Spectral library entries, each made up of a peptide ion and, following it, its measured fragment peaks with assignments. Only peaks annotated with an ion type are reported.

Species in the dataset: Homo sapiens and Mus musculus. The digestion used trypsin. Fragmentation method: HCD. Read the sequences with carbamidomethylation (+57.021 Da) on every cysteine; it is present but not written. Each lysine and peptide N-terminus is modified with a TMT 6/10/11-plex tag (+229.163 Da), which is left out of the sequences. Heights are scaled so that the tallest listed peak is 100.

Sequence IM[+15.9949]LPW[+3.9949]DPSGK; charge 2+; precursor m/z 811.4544
230.1697,37 (whole tag)
288.1346,2 (int. PW[+3.9949])
315.2590,26 (a_1)
343.2540,21 (b_1)
376.2752,6 (y_1)
403.1609,6 (int. PW[+3.9949]D)
426.2910,22 (b_2-CH4SO)
433.2966,8 (y_2)
490.2895,17 (b_2)
510.2697,2 (y_7(2+))
520.3284,5 (y_3)
539.3749,23 (b_3-CH4SO)
575.3780,7 (a_3)
599.3701,2 (y_4-H2O)
603.3733,8 (b_3)
617.3809,100 (y_4)
732.4077,7 (y_5)
779.4533,49 (parent-CH4SO(2+))
826.5022,3 (b_5-CH4SO)
905.4568,4 (y_6-NH3)
922.4832,2 (y_6)
941.5268,28 (b_6-CH4SO)
1005.5262,10 (b_6)
1019.5332,27 (y_7)
1132.6135,4 (y_8)
1215.6497,7 (y_9-CH4SO)
1279.6619,1 (y_9)
Probability correct: 90%

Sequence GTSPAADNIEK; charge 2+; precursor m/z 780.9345
230.1701,100 (whole tag)
287.1909,18 (b_1)
355.1642,5 (int. PAAD)
360.2460,14 (a_2)
376.2767,45 (y_1)
388.2321,8 (b_2)
447.2784,15 (a_3)
475.2754,33 (b_3)
505.3201,30 (y_2)
615.3646,9 (a_5)
643.3616,18 (b_5)
714.3920,11 (b_6)
715.4058,6 (y_4-NH3)
732.4437,32 (y_4)
771.9337,17 (parent-H2O(2+))
772.4208,12 (parent-NH3(2+))
829.4303,32 (b_7)
847.4741,9 (y_5)
918.5203,12 (y_6)
943.4724,24 (b_8)
989.5626,6 (y_7)
1056.5515,11 (b_9)
1086.6078,23 (y_8)
1173.6279,9 (y_9)
1185.5958,10 (b_10)
Probability correct: 99%

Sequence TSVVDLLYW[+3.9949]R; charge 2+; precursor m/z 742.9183
136.0746,19 (Y immonium)
158.0918,5 (y_1-NH3)
175.1176,39 (y_1)
215.1014,8 (int. VD)
229.1170,5 (int. DL)
230.1686,100 (whole tag)
303.2217,13 (a_1)
331.2154,16 (b_1)
342.2021,5 (int. DLL)
348.1641,24 (y_2-NH3)
354.1438,5 (int. YW[+3.9949])
365.1917,9 (y_2)
390.2541,5 (a_2)
418.2467,23 (b_2)
489.3234,5 (a_3)
511.2281,11 (y_3-NH3)
517.3162,24 (b_3)
528.2566,4 (y_3)
616.3842,13 (b_4)
641.3311,5 (y_4)
731.4087,89 (b_5)
733.9100,15 (parent-H2O(2+))
754.4186,78 (y_5)
844.4899,43 (b_6)
869.4468,10 (y_6)
957.5759,29 (b_7)
968.5096,10 (y_7)
1067.5826,7 (y_8)
1154.6124,19 (y_9)
Probability correct: 90%

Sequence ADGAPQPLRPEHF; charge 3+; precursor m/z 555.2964
110.0706,69 (H immonium)
120.0801,11 (F immonium)
166.0861,5 (y_1)
226.1179,13 (int. GAP)
230.1694,24 (whole tag)
301.2039,3 (b_1)
303.1439,6 (y_2)
364.1627,4 (int. PEH)
367.2429,4 (int. PLR)
416.2341,13 (b_2)
445.2590,11 (a_3)
448.2432,6 (y_7(2+))
473.2552,69 (b_3)
496.2851,3 (int. LRPE)
503.2620,22 (y_8-H2O(2+))
516.2979,72 (a_4)
544.2922,100 (b_4)
568.3235,5 (b_9(2+))
593.3398,9 (int. PLRPE)
672.8564,4 (b_11-NH3(2+))
681.3715,36 (b_11(2+))
730.3975,5 (int. PLRPEH)
741.4030,4 (a_6)
749.9005,6 (b_12(2+))
769.3994,8 (b_6)
895.4771,45 (y_7)
1006.5186,4 (y_8-NH3)
1023.5357,3 (y_8)
1120.5924,4 (y_9)
Probability correct: 99%